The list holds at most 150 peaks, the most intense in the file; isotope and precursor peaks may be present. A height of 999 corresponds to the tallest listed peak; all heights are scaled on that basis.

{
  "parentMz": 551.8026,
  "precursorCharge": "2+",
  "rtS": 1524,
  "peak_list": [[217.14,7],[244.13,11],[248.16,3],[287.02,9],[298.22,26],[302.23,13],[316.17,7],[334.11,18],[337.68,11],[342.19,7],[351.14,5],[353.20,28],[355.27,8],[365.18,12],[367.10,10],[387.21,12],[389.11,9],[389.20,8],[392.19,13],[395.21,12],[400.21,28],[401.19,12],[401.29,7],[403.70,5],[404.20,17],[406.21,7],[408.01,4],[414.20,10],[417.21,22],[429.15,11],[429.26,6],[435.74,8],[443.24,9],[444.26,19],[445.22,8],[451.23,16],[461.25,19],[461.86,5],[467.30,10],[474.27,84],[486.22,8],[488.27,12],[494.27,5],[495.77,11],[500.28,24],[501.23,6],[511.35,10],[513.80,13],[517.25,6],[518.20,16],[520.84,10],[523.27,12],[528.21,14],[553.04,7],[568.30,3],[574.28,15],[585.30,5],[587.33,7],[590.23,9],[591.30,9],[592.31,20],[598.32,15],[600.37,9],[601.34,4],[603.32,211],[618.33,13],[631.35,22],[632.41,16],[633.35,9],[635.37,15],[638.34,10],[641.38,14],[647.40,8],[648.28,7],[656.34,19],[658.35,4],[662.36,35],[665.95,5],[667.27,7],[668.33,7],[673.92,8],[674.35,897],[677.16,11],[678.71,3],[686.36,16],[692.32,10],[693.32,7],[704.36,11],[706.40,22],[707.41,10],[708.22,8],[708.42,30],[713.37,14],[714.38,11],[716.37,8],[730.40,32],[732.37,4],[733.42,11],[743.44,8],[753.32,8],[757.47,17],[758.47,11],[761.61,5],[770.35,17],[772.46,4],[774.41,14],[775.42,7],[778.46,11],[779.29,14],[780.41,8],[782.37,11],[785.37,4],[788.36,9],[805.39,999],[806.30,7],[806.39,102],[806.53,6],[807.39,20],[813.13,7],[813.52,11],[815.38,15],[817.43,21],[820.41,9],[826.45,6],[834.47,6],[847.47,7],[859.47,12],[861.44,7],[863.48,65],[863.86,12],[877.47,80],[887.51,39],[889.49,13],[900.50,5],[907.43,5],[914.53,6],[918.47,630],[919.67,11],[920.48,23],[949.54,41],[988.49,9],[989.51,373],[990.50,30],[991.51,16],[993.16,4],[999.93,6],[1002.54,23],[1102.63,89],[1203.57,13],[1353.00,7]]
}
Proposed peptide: IAIMAEGELR, probability 99%
Modifications: none; Calculated monoisotopic mass: 1101.5852 Da; Backbone bonds with an ion: 7 of 9; Observed mass: 1101.591 Da; Residues whose order the peaks leave open: E8-R10
Fragment annotation: 805.39 y7+, 674.35 y6+, 918.47 y8+, 989.51 y9+, 603.32 y5+, 806.39 y7+ M+1, 474.27 y4+, 298.22 b3+, 500.28 b5+, 807.39 y7+ M+2, 656.34 y6-H2O+, 686.36 b7+, 451.23 y8-NH3++, 387.21 AIMA internal, 337.68 y6++, 788.36 y7-NH3+, 429.26 b4+, 585.30 y5-H2O+

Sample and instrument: This sample is of Phytophthora nicotianae origin. Conditions of this sample: material: zoospore flagella membrane fraction; time: zoospore stage; medium: V8 liquid medium, then 2% water agar for 7 days, zoospores released in water; extract: membrane-enriched (Mem-PER), SDS-PAGE gel band in-gel tryptic digest. The protein sample was treated with trypsin for digestion. Analysis was carried out on timsTOF Pro.